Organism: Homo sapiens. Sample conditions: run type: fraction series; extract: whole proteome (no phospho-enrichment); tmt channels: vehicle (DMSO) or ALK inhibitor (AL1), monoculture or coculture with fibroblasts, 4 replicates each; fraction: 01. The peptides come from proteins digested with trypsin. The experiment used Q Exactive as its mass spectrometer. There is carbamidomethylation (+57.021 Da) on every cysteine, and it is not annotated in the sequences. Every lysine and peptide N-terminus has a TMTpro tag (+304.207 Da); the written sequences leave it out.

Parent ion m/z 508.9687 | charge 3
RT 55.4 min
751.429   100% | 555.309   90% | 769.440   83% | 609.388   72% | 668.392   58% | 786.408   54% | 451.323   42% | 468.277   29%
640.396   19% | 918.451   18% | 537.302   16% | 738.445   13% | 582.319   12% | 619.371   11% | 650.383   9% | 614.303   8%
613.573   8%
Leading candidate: YSITFTGK, probability 0.99
Mods: only the fixed ones
Formula: C59[13C]14H115N11[15N]4O19
Monoisotopic mass: 1523.8845 Da
Mass error: -0.1 ppm
Source protein: Spondin-2 (SPON2, Q9BUD6)
Residues: 43-50
Measured neutral mass: 1523.884 Da
Residues whose order the peaks leave open: T6-G7
Explained peaks: y1+ = 451.323 | b1+ = 468.277 | b2-H2O+ = 537.302 | b2+ = 555.309 | y3+ = 609.388 | a3+ = 640.396 | b3-H2O+ = 650.383 | b3+ = 668.392 | y4-H2O+ = 738.445 | b4-H2O+ = 751.429 | b4+ = 769.440